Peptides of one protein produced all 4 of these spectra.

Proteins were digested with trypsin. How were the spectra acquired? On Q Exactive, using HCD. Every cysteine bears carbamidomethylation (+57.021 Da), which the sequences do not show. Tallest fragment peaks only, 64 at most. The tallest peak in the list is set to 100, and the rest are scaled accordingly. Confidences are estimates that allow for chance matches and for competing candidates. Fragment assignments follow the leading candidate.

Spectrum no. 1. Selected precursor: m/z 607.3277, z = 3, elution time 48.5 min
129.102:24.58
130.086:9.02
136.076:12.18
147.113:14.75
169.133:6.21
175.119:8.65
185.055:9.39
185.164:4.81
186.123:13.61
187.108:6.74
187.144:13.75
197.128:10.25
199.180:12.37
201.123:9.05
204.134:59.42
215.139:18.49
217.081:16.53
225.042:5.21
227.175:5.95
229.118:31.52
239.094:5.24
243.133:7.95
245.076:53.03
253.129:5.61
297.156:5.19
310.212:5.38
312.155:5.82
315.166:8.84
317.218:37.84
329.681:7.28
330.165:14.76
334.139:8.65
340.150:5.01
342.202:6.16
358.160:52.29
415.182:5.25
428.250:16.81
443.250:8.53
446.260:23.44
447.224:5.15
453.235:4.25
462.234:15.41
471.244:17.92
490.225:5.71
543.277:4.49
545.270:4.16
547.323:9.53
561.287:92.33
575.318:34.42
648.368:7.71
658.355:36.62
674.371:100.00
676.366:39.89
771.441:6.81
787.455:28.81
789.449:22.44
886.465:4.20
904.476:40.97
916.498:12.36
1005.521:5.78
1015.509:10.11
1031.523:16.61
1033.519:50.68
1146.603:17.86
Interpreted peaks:
147.113,y1 +K
204.134,y2 +G
317.218,y3 +I
446.260,y4 +E
561.287,y5 +D
674.371,y6 +I
787.455,y7 +L
916.498,y8 +E
1031.523,y9 +D
186.123,b2 +KG
315.166,b3 +E
462.234,b4 +F
575.318,b5 +L
676.366,b6 +T
789.449,b7 +L
904.476,b8 +D
1033.519,b9 +E
1146.603,b10 +L
129.102,y1-H2O
130.086,y1-NH3
187.108,y2-NH3
428.250,y4-H2O
543.277,y5-H2O
297.156,b3-H2O
658.355,b6-H2O
329.681,b6-H2O^2+
771.441,b7-H2O
886.465,b8-H2O
1015.509,b9-H2O
547.323,a5
648.368,a6
1005.521,a9
187.144,int. LT-CO
197.128,int. LT-H2O
199.180,int. LI-CO
201.123,int. LD-CO
215.139,int. LT
217.081,int. DE-CO
227.175,int. LI
229.118,int. LD
243.133,int. EL
245.076,int. DE
312.155,int. TLD-H2O
330.165,int. TLD
334.139,int. GEF
340.150,int. LDE-H2O
342.202,int. LID
358.160,int. LDE
415.182,int. DEIG
443.250,int. LTLD
447.224,int. GEFL
471.244,int. LDEL
Putative IDs:
#1 KGEFLTLDELIDEIGK [firm]

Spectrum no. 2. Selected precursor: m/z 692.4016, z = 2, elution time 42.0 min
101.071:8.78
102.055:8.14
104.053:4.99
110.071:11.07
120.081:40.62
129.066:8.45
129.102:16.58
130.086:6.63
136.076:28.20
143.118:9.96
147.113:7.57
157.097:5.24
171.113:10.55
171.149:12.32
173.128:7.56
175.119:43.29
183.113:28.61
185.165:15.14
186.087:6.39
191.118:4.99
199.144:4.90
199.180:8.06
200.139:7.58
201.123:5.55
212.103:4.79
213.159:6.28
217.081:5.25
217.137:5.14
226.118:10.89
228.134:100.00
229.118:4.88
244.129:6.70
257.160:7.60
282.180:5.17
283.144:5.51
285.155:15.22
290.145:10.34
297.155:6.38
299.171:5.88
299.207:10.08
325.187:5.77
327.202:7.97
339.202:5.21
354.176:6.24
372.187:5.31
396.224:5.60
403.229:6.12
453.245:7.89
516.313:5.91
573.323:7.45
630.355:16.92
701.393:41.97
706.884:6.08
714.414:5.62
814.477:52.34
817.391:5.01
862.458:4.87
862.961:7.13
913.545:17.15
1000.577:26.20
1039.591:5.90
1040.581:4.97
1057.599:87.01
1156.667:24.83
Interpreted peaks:
175.119,y1 +R
290.145,y2 +D
403.229,y3 +L
516.313,y4 +L
630.355,y5 +N
701.393,y6 +A
814.477,y7 +L
913.545,y8 +V
1000.577,y9 +S
1057.599,y10 +G
1156.667,y11 +V
129.066,b2 +GA
228.134,b3 +V
327.202,b4 +V
1039.591,y10-H2O
1040.581,y10-NH3
453.245,b6-H2O
101.071,a2
200.139,a3
299.207,a4
129.102,int. VG-CO
143.118,int. AV-CO
157.097,int. VG
171.113,int. AV
171.149,int. VV-CO
185.165,int. VL-CO
186.087,int. AN
199.144,int. VV
201.123,int. LD-CO
213.159,int. VL
226.118,int. VGS-H2O
229.118,int. LD
244.129,int. VGS
299.171,int. LAN
Putative IDs:
#1 GAVVGSVLANLLDR [firm]

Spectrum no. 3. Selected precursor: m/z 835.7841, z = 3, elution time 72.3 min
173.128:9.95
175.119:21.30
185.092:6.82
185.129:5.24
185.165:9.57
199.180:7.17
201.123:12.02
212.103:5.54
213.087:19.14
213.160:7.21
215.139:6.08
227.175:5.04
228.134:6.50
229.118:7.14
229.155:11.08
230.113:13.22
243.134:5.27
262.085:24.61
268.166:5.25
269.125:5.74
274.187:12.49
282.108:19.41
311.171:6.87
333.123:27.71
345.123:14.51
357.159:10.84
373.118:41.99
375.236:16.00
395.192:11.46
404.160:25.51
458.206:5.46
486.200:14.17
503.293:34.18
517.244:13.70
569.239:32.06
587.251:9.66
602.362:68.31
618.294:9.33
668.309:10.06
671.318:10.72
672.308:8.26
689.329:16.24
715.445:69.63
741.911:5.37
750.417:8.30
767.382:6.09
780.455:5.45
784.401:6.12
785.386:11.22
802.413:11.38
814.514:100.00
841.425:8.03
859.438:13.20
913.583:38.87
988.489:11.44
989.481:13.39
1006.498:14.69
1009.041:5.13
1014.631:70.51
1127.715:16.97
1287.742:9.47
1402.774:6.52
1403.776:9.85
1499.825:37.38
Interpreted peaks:
175.119,y1 +R
274.187,y2 +V
375.236,y3 +T
503.293,y4 +Q
602.362,y5 +V
715.445,y6 +L
814.514,y7 +V
913.583,y8 +V
1014.631,y9 +T
1127.715,y10 +L
1287.742,y11 +C
1402.774,y12 +D
1499.825,y13 +P
750.417,y13^2+
262.085,b2 +M(ox)N
333.123,b3 +A
404.160,b4 +A
517.244,b5 +L
618.294,b6 +T
689.329,b7 +A
802.413,b8 +L
859.438,b9 +G
1006.498,b10 +F
269.125,b3-CH4SO
671.318,b7-H2O
672.308,b7-NH3
784.401,b8-H2O
785.386,b8-NH3
841.425,b9-H2O
988.489,b10-H2O
989.481,b10-NH3
173.128,int. TV-CO
185.092,int. PD-CO
185.129,int. AL
185.165,int. VL-CO
201.123,int. TV
212.103,int. QT-H2O
213.087,int. PD
213.160,int. VL
215.139,int. LT
228.134,int. VQ
230.113,int. QT
373.118,int. PDC
486.200,int. PDCL
587.251,int. PDCLT
1403.776,y12 iso1
Putative IDs:
#1 M(ox)NAALTALGFPDCLTVVLVQTVR [firm]

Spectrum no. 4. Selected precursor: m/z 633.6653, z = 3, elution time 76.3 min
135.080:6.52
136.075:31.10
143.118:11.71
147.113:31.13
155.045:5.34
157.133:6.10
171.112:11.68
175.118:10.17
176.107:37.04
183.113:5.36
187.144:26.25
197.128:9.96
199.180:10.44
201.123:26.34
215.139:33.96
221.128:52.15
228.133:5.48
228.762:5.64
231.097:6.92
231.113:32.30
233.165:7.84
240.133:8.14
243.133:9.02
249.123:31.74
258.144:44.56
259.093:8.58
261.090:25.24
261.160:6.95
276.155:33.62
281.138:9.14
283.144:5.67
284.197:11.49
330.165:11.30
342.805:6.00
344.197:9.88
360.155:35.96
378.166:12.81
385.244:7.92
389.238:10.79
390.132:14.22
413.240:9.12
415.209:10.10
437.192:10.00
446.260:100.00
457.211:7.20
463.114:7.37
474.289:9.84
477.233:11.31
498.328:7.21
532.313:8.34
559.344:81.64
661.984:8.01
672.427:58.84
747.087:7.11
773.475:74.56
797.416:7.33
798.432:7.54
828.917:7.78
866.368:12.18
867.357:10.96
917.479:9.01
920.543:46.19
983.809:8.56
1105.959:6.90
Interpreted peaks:
147.113,y1 +K
276.155,y2 +E
389.238,y3 +I
446.260,y4 +G
559.344,y5 +L
672.427,y6 +L
773.475,y7 +T
920.543,y8 +F
249.123,b2 +FT
378.166,b3 +E
477.233,b4 +V
258.144,y2-H2O
231.113,b2-H2O
360.155,b3-H2O
221.128,a2
143.118,int. LG-CO
171.112,int. LG
187.144,int. TL-CO
197.128,int. TL-H2O
215.139,int. TL
231.097,int. TE
233.165,int. LF-CO
243.133,int. EL
259.093,int. EE
261.090,int. ME
261.160,int. LF
284.197,int. LLG
330.165,int. TEV
385.244,int. TLLG
390.132,int. MEE
413.240,int. LGIE
Putative IDs:
#1 FTEVMEELFTLLGIEK [firm]

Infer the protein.
Arginine--tRNA ligase (argS, B5Y8A2, Coprothermobacter proteolyticus).

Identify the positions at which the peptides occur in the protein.
GAVVGSVLANLLDR (127-140), MNAALTALGFPDCLTVVLVQTVR (330-352), KGEFLTLDELIDEIGK (366-381), FTEVMEELFTLLGIEK (507-522).

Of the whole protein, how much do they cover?
The covered part amounts to 69 of 526 residues (13%).